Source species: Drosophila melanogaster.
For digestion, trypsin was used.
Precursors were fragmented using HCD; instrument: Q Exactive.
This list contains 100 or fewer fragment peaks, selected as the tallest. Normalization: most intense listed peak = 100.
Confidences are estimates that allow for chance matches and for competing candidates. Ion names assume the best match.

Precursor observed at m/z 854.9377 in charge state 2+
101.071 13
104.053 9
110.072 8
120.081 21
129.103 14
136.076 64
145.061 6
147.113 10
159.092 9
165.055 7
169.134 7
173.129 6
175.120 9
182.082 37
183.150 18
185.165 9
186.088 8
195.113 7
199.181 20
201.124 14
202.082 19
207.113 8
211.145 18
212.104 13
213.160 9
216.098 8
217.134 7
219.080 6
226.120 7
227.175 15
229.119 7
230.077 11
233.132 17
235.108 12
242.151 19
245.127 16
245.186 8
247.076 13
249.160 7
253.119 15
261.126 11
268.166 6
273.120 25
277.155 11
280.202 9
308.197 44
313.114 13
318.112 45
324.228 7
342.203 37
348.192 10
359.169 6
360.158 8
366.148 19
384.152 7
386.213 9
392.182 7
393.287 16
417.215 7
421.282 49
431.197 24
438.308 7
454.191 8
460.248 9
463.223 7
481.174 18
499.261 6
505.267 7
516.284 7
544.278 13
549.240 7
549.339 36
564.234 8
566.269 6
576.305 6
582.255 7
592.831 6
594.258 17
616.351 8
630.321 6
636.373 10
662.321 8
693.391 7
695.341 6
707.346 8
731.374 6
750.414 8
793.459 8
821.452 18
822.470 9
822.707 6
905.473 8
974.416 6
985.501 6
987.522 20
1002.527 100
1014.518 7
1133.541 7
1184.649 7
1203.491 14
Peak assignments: 182.082: y1+; 253.119: y2+; 454.191: y5+; 582.255: y6+; 695.341: y7+; 905.473: y9+; 1002.527: y10+; 227.175: b2+; 342.203: b3+; 544.278: b5+; 707.346: b6+; 235.108: y2-H2O+; 564.234: y6-H2O+; 985.501: y10-NH3+; 199.181: a2+; 516.284: a5+; 186.088: internal GGA; 202.082: internal SGG; 273.120: internal QSG; 308.197: internal PPI; 318.112: internal DMA; 324.228: internal PII; 360.158: internal LDM; 366.148: internal MAY; 421.282: internal PPII; 431.197: internal LDMA; 481.174: internal DMAY; 549.339: internal PPIIQ; 636.373: internal PPIIQS; 101.071: Q immonium; 104.053: M immonium; 136.076: Y immonium
Proposed sequence: LLDMAYPPIIQSGGAY (near certain, 99%)
Modified residues: none | Chemical formula: C79H121N17O23S | Calculated monoisotopic mass: 1707.8542 Da | Bonds covered: 10 of 15 | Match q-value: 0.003 | From protein: FACT complex subunit spt16 (dre4, Q8IRG6) | Measured neutral mass: 1707.861 Da | Specificity: one end was not made by the enzyme | Order taken from the database: M4-A5, P8-I9, S12-G14